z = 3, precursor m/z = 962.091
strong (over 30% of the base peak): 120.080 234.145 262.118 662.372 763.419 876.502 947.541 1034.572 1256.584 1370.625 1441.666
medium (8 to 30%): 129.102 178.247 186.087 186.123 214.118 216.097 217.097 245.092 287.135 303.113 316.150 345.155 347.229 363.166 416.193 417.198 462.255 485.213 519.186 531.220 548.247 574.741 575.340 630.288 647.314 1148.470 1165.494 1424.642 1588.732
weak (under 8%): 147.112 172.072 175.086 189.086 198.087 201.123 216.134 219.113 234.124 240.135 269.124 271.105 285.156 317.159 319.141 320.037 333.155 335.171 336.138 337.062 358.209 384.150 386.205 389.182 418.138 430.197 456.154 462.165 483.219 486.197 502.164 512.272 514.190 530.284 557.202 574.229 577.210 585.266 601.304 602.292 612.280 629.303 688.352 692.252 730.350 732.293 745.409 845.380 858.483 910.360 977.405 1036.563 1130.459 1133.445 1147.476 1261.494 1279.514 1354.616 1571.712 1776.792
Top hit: FNTANVMDM(ox)NGM(ox)FANC(cam)SALTSLDLSK (prob. 55%); else FNTANVM(ox)DMNGM(ox)FANC(cam)SALTSLDLSK (prob. 25%); else FNTANVM(ox)DM(ox)NGMFANC(cam)SALTSLDLSK (prob. 15%)
Too few site-determining ions to place the modification firmly.
Source protein: Chitinase (PI172_1014, A0AAD1BG53)
Protein positions: 306-331
Organism: Prevotella intermedia
Observed mass: 2883.251 Da
Assignments for the leading candidate:
- 120.080: immonium F
- 129.102: y1-18
- 147.112: y1
- 172.072: internal NG
- 186.087: internal AN
- 186.123: internal NV-28
- 189.086: internal TS
- 198.087: internal NT-18
- 201.123: internal SL
- 214.118: internal NV
- 216.097: internal NT
- 216.134: y2-18
- 219.113: internal FA
- 234.124: a2
- 234.145: y2
- 245.092: b2-17
- 262.118: b2
- 269.124: internal NTA-18
- 285.156: internal ANV
- 287.135: internal NTA
- 316.150: internal SLD
- 333.155: internal FAN
- 335.171: a3
- 345.155: b3-18
- 347.229: y3
- 363.166: b3
- 386.205: internal TANV
- 416.193: b4-18
- 417.198: internal TSLD
- 462.255: y4
- 531.220: b5-17
- 548.247: b5
- 575.340: y5
- 629.303: b6-18
- 630.288: b6-17
- 647.314: b6
- 662.372: y6
- 745.409: y7-18
- 763.419: y7
- 876.502: y8
- 947.541: y9
- 1034.572: y10
- 1147.476: b11-64

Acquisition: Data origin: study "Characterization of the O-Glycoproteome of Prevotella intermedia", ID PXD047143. The analysed material came from Prevotella intermedia ATCC 25611 = DSM 20706. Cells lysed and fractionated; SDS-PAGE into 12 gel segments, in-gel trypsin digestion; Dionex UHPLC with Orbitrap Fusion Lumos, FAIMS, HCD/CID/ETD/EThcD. Sample details: strain: ATCC 25611. For digestion, trypsin was used. Run on Orbitrap Fusion Lumos.